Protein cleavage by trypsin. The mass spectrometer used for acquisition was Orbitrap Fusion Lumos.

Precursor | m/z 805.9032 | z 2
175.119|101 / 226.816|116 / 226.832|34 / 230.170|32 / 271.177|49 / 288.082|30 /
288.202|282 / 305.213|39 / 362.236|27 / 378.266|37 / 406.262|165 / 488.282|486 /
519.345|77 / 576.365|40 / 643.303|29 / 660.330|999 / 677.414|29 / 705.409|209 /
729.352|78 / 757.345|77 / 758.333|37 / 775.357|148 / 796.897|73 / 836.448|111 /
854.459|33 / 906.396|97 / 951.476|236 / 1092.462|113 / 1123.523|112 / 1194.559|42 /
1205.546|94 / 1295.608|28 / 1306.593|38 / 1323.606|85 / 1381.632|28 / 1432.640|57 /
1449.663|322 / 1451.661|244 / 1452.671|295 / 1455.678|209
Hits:
  (tmtpro)-TLGEMN(deam)GDAELR | 99%
Theoretical neutral mass: 1609.7942 Da | Mass error: -1.5 ppm | Bond coverage: 10 of 11 | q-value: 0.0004 | Residues the ladder does not order: G7-D8
Explained peaks: 175.119 = y1 | 288.202 = y2 | 488.282 = y4 | 660.330 = y6 | 775.357 = y7 | 906.396 = y8 | 1092.462 = y10 | 1205.546 = y11 | 406.262 = b1 | 519.345 = b2 | 576.365 = b3 | 705.409 = b4 | 836.448 = b5 | 951.476 = b6 | 1123.523 = b8 | 1194.559 = b9 | 1323.606 = b10 | 271.177 = y2-NH3 | 643.303 = y6-NH3 | 757.345 = y7-H2O | 758.333 = y7-NH3 | 378.266 = a1 | 677.414 = a4 | 1295.608 = a10 | 796.897 = precursor-H2O²⁺ | 288.082 = int N(deam)GD | 305.213 = intact tag